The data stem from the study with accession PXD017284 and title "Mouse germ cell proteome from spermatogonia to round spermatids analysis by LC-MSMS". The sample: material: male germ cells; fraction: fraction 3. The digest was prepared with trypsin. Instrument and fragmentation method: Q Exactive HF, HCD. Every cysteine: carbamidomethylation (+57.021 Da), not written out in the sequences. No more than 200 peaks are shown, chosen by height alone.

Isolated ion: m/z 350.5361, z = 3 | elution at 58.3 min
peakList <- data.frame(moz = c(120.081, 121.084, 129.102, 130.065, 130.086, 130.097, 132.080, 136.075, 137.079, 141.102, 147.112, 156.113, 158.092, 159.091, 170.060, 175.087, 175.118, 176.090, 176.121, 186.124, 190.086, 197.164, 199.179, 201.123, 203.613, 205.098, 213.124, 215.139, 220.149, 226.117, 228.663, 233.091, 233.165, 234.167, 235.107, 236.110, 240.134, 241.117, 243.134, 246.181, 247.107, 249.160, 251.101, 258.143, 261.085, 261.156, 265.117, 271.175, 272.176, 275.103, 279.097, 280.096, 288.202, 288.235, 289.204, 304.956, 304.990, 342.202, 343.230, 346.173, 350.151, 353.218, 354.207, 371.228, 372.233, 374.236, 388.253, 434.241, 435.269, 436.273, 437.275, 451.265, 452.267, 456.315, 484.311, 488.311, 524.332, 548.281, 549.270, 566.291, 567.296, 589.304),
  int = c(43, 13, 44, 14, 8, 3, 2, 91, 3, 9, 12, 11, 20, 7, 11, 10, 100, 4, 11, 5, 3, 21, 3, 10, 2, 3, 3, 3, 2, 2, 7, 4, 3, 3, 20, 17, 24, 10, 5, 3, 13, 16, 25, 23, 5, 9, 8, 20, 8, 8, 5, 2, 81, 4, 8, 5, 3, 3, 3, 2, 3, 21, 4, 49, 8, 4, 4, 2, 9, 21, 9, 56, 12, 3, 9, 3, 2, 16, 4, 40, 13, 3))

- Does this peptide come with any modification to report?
  Negative.

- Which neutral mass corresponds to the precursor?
  Taking the proton mass 1.00728 off the m/z and then multiplying by 3 gives 1048.586 Da.

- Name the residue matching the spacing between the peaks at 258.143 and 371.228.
  The gap is 113.085, which matches leucine or isoleucine (L/I), residue mass 113.084.

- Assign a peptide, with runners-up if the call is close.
  KELIDYLR
Confidence: 0.99

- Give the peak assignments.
  136.075: imm(Y), 137.079: imm(Y) M+1, 158.092: y1-NH3, 175.118: y1, 176.121: y1 M+1, 215.139: internal-EL-CO, 240.134: b2-H2O, 241.117: b2-NH3, 243.134: internal-EL, 251.101: internal-DY-CO, 258.143: b2, 271.175: y2-NH3, 272.176: y2-NH3 M+1, 279.097: internal-DY, 288.202: y2, 289.204: y2 M+1, 342.202: internal-LID, 343.230: a3, 353.218: b3-H2O, 371.228: b3, 372.233: b3 M+1, 434.241: y3-NH3, 451.265: y3, 452.267: y3 M+1, 456.315: a4, 484.311: b4, 548.281: y4-H2O, 549.270: y4-NH3, 566.291: y4, 567.296: y4 M+1

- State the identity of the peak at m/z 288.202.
  mz=288.202; ion=y2; description=the last 2 residues (LR), charge 1+